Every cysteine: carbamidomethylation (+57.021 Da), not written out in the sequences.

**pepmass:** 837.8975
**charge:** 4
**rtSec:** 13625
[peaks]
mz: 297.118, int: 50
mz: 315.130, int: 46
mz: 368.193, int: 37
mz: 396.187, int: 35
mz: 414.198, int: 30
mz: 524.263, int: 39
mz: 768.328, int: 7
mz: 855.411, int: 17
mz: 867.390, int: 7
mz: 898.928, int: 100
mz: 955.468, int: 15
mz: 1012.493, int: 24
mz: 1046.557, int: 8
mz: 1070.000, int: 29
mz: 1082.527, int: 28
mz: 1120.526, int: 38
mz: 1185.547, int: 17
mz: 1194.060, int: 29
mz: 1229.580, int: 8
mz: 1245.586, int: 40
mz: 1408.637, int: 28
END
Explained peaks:
297.118 → b3-H2O
315.130 → b3
396.187 → b4-H2O
414.198 → b4
524.263 → y3
768.328 → y5
855.411 → y13^2
867.390 → y6
898.928 → y14^2
955.468 → y15^2
1012.493 → y16^2
1070.000 → y17^2
1082.527 → y8
1120.526 → y18^2
1185.547 → y19-NH3^2
1194.060 → y19^2
1229.580 → y20^2
1245.586 → y9
1408.637 → y10
Proposed sequence: EANVVGGTYAFTDNLSTSLYYSKVEDYWR 99%
Modifications: none
Precursor mass error: -0.4 ppm
Bond coverage: 16 of 28
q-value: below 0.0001
Protein: Basic-amino-acid specific porin OprD (oprD, Q88NK1)
Position in protein: 197-225
Protein's organism: Pseudomonas putida

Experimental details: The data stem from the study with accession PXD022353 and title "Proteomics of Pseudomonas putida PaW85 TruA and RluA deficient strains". Source species: Pseudomonas putida KT2440. Sample details: strain: PaW85 (KT2440 isogenic); material: whole cells; genotype: truA deletion; medium: M9 glucose + casamino acids; time: mid-log phase. Proteins were cut into peptides with trypsin. Data acquired on LTQ Orbitrap XL.